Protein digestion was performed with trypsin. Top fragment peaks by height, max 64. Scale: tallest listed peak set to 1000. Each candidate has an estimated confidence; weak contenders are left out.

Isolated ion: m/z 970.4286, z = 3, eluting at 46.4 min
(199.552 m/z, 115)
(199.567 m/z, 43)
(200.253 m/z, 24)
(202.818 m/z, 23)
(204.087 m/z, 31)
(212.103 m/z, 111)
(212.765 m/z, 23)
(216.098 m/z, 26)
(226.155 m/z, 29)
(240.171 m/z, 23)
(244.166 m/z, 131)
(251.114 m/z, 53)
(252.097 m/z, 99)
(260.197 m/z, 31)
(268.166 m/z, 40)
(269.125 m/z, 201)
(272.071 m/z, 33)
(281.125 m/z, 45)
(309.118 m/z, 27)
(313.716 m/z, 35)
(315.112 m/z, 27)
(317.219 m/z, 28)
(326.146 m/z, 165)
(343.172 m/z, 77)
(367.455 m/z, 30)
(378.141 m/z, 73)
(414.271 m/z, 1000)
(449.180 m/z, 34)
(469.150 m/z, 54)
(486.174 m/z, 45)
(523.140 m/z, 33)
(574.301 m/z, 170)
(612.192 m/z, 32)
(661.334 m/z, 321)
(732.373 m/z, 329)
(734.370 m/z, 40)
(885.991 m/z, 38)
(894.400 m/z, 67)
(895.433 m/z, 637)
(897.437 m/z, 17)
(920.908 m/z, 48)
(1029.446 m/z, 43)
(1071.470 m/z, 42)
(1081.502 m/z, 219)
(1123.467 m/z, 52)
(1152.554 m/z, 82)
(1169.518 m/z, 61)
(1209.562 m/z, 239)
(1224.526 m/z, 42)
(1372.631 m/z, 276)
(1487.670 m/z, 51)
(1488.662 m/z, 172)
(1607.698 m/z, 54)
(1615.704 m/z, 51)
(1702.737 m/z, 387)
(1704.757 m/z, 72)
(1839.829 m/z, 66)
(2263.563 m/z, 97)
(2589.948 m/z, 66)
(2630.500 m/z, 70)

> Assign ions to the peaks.
int(PN) (212.103) | int(SQ) (216.098) | b3-H2O (251.114) | b3-NH3 (252.097) | y2 (260.197) | int(PGL) (268.166) | b3 (269.125) | b4-NH3 (309.118) | int(C(cam)PG) (315.112) | y3 (317.219) | b4 (326.146) | y4 (414.271) | b5-NH3 (469.150) | b5 (486.174) | y5 (574.301) | y6 (661.334) | y7 (732.373) | y8 (895.433) | y9 (1081.502) | y10 (1152.554) | y11 (1209.562) | y12 (1372.631) | y13 (1487.670) | y14 (1615.704) | y15 (1702.737) | y16 (1839.829)

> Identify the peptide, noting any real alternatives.
GPNGC(cam)SAGVAAQHSQDYGAWYASC(cam)PGLK
Match confidence: 0.99